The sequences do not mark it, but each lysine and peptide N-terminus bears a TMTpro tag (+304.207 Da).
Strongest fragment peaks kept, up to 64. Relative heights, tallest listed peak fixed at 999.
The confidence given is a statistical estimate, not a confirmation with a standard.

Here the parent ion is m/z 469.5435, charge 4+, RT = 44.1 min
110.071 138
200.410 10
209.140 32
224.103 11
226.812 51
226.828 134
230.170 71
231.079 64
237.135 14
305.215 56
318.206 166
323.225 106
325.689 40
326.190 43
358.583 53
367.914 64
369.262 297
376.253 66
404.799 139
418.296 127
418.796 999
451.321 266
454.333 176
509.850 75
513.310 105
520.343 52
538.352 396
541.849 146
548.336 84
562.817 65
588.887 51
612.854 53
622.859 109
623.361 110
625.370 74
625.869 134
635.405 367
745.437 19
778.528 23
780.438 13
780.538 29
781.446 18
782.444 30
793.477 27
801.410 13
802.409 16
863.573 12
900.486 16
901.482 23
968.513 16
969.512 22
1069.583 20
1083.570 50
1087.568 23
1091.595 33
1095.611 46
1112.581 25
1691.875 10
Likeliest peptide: KVVM(+15.99)TGPSK [very strong, 99%]
Formula: C65[13C]21H150N14[15N]6O22S; Calculated mass: 1874.1481 Da; Mass error: -1.7 ppm; Matched intensity: 51%; Backbone bonds with an ion: 6 of 8; Neutral mass: 1874.145 Da; Order not fixed by the main ion series: V3-M4, T5-G6
Fragment ions: 305.215 is whole tag | 318.206 is y3(2+) | 369.262 is b1(2+) | 418.796 is b2(2+) | 451.321 is y1 | 520.343 is y2-H2O | 538.352 is y2 | 541.849 is b4(2+) | 635.405 is y3 | 793.477 is y5

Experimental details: Digestion was done with trypsin. What were the spectra measured on? Orbitrap Fusion Lumos.